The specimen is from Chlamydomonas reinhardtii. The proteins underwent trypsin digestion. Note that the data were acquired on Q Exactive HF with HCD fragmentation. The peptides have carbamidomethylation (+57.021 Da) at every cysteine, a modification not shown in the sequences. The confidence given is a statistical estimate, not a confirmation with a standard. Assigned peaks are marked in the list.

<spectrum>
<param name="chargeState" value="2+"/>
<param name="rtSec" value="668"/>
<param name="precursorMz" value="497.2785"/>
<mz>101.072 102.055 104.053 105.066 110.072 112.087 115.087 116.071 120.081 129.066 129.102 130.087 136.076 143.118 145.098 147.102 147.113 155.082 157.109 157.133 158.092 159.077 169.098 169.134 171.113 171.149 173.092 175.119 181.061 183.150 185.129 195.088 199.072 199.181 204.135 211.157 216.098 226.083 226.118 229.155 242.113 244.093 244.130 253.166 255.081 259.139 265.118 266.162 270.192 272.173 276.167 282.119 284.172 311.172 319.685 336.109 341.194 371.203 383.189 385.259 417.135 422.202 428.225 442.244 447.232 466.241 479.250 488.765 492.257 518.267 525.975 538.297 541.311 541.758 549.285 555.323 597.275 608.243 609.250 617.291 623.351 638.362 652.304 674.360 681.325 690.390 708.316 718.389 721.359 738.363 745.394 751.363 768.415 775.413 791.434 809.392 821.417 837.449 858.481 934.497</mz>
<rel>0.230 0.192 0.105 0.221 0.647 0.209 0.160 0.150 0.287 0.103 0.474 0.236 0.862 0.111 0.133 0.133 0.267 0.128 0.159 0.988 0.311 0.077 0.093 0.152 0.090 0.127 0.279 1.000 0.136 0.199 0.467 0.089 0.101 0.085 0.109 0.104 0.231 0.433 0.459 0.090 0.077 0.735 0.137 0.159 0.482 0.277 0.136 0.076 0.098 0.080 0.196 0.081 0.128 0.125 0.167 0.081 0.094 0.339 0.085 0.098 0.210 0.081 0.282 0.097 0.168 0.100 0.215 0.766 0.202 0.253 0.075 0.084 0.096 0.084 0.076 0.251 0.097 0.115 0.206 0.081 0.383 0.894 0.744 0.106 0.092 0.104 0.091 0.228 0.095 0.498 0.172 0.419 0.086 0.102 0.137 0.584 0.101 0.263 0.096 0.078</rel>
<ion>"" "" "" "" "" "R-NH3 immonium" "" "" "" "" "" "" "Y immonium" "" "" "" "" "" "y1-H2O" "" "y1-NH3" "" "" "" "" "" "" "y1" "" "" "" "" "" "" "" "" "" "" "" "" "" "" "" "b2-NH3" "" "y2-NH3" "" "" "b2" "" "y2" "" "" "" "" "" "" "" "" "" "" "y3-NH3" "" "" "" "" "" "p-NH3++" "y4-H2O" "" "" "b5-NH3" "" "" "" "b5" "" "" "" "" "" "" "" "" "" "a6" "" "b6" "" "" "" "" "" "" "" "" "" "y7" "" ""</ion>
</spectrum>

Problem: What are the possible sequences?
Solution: RIVDAYTR
P(correct): 0.95

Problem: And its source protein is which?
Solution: Uncharacterized protein (CHLRE_16g669000v5, A0A2K3CUC8), residues 629 to 636.

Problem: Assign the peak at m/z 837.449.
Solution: The peak at m/z 837.449 is assigned to y7, which represents the last 7 residues (IVDAYTR), charge 1+.

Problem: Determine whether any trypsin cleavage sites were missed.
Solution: Total missed: 1 (after R1).